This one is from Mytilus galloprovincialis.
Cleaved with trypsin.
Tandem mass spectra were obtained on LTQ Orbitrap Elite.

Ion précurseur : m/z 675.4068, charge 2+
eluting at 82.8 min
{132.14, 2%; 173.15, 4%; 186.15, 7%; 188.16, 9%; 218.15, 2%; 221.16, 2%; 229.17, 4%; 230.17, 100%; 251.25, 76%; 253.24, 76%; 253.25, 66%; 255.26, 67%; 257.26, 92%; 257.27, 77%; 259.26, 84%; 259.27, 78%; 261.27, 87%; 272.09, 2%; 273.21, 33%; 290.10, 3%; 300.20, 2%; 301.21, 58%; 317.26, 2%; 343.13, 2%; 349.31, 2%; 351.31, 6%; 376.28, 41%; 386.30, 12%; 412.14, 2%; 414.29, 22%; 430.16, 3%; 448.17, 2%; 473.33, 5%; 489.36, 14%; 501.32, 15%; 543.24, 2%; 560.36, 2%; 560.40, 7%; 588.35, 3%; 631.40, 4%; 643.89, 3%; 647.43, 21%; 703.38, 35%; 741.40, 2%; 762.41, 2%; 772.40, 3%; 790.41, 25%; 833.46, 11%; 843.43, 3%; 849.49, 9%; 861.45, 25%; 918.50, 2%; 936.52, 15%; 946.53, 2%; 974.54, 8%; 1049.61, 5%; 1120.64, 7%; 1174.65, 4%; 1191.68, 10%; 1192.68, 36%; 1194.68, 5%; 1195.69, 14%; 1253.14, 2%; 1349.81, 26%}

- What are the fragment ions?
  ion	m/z
y1+ +K[TMT6plex]	376.28
y2+ +I	489.36
y3+ +A	560.40
y4+ +S	647.43
y6+ +SD	849.49
y7+ +S	936.52
y8+ +I	1049.61
b1+ +[TMT6plex]-A	301.21
b2+ +I	414.29
b3+ +S	501.32
b4+ +S	588.35
b5+ +D	703.38
b6+ +S	790.41
b7+ +A	861.45
b8+ +I	974.54
y7-H2O+	918.50
b6-H2O+	772.40
b7-H2O+	843.43
a1+	273.21
a2+	386.30
a3+	473.33
a4+	560.36
a7+	833.46
p+	1349.81
internal SSD-H2O	272.09
internal SSD	290.10
tag ion	230.17

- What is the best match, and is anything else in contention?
  1. [TMT6plex]-AISSDSAIK[TMT6plex] | 0.99

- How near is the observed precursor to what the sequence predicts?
  Compared with the calculated m/z (675.4057), the error amounts to +1.7 ppm.

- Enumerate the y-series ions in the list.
  y1, y2, y3, y4, y6, y7 and y8.

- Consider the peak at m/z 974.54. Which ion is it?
  Peak at m/z 974.54, assigned b8+: the first 8 residues (AISSDSAI), charge 1+.